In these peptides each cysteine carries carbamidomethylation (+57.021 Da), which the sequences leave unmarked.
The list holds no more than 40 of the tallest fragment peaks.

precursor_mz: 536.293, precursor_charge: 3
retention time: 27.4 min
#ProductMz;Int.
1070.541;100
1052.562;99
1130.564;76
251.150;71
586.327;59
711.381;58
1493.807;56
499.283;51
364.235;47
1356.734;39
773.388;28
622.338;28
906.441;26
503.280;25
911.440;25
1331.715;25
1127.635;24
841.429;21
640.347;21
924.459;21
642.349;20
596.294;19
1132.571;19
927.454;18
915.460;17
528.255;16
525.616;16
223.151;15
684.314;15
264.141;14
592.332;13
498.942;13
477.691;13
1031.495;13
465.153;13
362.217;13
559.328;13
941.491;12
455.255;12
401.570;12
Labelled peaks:
503.280 y4
640.347 y5 +H
711.381 y6 +A
915.460 y8 +GF
1130.564 y10 +TN
1356.734 y12 +II
1493.807 y13 +H
251.150 b2 +LH
364.235 b3 +I
1331.715 b12
622.338 y5-H2O
841.429 y7-NH3
223.151 a2
Likeliest peptide: LHIITNGFAHVQEK, probability 0.99
PTMs: none
Molecular formula: C73H115N21O20
Protein: Putative hydrolase of the HAD superfamily (SAMN05444388_103402, A0A1M5LB21)
Protein positions: 123-136
Species: Flavobacterium johnsoniae
Measured neutral mass: 1605.857 Da

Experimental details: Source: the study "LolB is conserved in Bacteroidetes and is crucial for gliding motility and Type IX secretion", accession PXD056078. Organism: Flavobacterium johnsoniae. Proteins were cut into peptides with trypsin. Mass spectrometer used: timsTOF Pro.